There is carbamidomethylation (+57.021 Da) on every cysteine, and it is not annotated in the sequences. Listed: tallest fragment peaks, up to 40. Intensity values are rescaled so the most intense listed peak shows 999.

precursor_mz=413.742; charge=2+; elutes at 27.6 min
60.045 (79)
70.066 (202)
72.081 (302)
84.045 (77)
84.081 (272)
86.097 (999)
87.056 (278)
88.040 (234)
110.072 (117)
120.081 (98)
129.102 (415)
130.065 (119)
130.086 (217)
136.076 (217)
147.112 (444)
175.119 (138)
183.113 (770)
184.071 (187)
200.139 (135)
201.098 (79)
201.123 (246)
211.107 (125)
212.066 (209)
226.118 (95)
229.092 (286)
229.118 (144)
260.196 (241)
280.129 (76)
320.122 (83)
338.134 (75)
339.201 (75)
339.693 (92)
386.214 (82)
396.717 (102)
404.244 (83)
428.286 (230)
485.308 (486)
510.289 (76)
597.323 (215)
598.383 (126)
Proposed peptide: NNLGPALK
Chance of being right: 99%
Elemental formula: C36H63N11O11
Monoisotopic mass: 825.4709 Da
Organism: Nasonia vitripennis
Observed mass: 825.469 Da
Order taken from the database: P5-A6
Fragment ions:
70.066 Imm-P
84.081 Imm-K-NH3
86.097 Imm-L/I
87.056 a1
129.102 y1-H2O
130.086 y1-NH3
147.112 y1
201.098 a2
212.066 b2-NH3
226.118 int(GPA)
229.092 b2
260.196 y2
339.201 int(LGPA)
428.286 y4
485.308 y5

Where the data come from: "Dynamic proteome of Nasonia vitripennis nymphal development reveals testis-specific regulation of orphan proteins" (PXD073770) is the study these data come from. The sample is from Nasonia vitripennis. Proteins were digested with trypsin. The mass spectrometer was Q Exactive HF.